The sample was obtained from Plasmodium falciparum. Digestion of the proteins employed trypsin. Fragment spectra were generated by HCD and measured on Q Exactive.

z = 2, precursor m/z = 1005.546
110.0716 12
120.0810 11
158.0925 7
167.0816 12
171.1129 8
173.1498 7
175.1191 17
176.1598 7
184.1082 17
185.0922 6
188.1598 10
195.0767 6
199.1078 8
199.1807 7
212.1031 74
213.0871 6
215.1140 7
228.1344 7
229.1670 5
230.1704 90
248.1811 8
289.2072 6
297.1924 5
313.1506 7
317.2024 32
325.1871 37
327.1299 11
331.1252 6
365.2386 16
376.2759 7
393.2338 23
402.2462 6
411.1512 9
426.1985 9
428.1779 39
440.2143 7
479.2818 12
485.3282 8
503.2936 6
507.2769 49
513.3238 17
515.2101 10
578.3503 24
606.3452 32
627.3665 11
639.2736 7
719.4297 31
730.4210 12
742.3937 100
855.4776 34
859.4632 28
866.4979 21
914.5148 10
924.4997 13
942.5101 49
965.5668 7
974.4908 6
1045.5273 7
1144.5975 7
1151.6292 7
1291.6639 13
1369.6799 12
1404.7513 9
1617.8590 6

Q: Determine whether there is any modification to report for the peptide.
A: Yes. Reportable: a TMT 6/10/11-plex tag on the N-terminus.

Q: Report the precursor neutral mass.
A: It comes to 2009.077 Da, via (m/z − 1.00728) × 2.

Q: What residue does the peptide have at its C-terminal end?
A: Arginine (R).

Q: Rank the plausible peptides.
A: [+229.1629]-YNVLFVADEVQTGLGR, 99%

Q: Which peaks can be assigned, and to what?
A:
| m/z | ion |
|---|---|
| 120.0810 | immonium F |
| 158.0925 | y1-NH3 |
| 175.1191 | y1 |
| 215.1140 | y2-NH3 |
| 228.1344 | internal GLG |
| 230.1704 | tag ion |
| 365.2386 | a1 |
| 393.2338 | b1 |
| 402.2462 | y4 |
| 479.2818 | a2 |
| 503.2936 | y5 |
| 507.2769 | b2 |
| 578.3503 | a3 |
| 606.3452 | b3 |
| 719.4297 | b4 |
| 730.4210 | y7 |
| 859.4632 | y8 |
| 866.4979 | b5 |
| 965.5668 | b6 |
| 974.4908 | y9 |
| 1045.5273 | y10 |
| 1144.5975 | y11 |
| 1151.6292 | b8 |
| 1291.6639 | y12 |
| 1404.7513 | y13 |
| 1617.8590 | y15 |